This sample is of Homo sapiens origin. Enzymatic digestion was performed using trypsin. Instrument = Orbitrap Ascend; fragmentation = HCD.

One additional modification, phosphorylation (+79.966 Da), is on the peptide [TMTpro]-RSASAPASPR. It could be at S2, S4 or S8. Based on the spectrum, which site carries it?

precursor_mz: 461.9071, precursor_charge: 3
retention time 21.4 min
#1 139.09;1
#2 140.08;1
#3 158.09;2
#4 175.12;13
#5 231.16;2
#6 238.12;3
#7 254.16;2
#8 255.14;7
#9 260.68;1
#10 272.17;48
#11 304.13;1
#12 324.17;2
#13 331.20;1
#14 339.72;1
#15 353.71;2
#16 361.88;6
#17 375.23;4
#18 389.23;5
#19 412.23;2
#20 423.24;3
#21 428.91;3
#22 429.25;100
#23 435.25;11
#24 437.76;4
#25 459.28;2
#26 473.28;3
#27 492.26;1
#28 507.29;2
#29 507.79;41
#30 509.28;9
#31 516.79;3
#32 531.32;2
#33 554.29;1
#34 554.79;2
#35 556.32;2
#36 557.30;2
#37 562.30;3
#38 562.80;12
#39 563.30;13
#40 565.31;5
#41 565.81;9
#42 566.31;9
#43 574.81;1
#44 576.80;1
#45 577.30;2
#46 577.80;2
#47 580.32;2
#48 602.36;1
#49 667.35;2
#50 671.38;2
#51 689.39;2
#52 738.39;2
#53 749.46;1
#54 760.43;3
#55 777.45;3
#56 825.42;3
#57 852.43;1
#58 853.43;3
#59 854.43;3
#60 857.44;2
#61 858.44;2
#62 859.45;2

Judged by b5^2 at 389.23, b6^2 at 437.76 and b5 at 777.45, the fit is to S8 and not to S4. With the modification on S8 there is a fit to b5^2 at 389.23, b6^2 at 437.76 and b5 at 777.45; with it on S2 there is not. The modification is located at S8, i.e. [TMTpro]-RSASAPAS[Phospho]PR.

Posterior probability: 99%
Identified fragments:
mz,ion
429.25,precursor-H3PO4^3
272.17,y2
507.79,b8-H3PO4^2
175.12,y1
509.28,y5-H3PO4
255.14,y2-NH3
389.23,b5^2
437.76,b6^2
825.42,y9-H3PO4
777.45,b5
473.28,b7^2
760.43,b5-NH3
158.09,y1-NH3
580.32,y6-H3PO4
231.16,b1^2
689.39,b4-NH3
738.39,y8-H3PO4
667.35,y7-H3PO4
531.32,b2-NH3
412.23,y4-H3PO4
556.32,b9-H3PO4^2
353.71,b4^2
254.16,y2-H2O
749.46,a5
602.36,b3-NH3
304.13,y5^2